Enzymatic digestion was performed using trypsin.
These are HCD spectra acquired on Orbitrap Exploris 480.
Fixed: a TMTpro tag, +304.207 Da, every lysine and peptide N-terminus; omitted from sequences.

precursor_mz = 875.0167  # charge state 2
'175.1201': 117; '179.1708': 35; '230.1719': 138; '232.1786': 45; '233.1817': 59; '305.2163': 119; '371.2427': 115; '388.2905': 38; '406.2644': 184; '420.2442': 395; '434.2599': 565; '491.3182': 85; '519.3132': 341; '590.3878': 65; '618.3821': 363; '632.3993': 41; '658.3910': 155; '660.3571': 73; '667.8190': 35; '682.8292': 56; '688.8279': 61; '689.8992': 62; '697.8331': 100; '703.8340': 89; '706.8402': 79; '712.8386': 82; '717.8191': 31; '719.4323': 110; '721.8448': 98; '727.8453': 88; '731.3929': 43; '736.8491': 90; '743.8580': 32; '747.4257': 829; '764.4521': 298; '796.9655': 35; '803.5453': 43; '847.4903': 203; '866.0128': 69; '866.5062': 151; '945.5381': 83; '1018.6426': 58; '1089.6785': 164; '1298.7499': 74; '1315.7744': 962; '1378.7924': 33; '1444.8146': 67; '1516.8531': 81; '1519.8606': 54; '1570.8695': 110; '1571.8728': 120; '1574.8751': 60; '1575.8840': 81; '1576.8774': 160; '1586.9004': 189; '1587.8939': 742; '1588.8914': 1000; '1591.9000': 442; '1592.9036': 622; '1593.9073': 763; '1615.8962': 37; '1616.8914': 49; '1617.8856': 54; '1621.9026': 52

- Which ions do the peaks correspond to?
  175.1201 y1 +R
371.2427 y3 +PV
803.5453 y4 +K
1018.6426 y6 +SQ
1089.6785 y7 +A
1315.7744 y9 +PE
658.3910 y9++
434.2599 b1 +E
660.3571 b3 +PE
731.3929 b4 +A
1378.7924 b7 +SQK
689.8992 b7++
1298.7499 y9-NH3
406.2644 a1
866.0128 p-H2O++
866.5062 p-NH3++
945.5381 int. PEASQK
305.2163 intact tag

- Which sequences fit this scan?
  1. EPEASQKPVR - near certain

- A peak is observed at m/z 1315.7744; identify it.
  The peak at m/z 1315.7744 is y9: the last 9 residues (PEASQKPVR), charge 1+.

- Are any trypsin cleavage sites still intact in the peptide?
  The peptide contains none.

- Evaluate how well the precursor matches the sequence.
  The theoretical value, m/z 875.0112, yields a relative error of +6.3 ppm.

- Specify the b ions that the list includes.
  b1, b3, b4 and b7.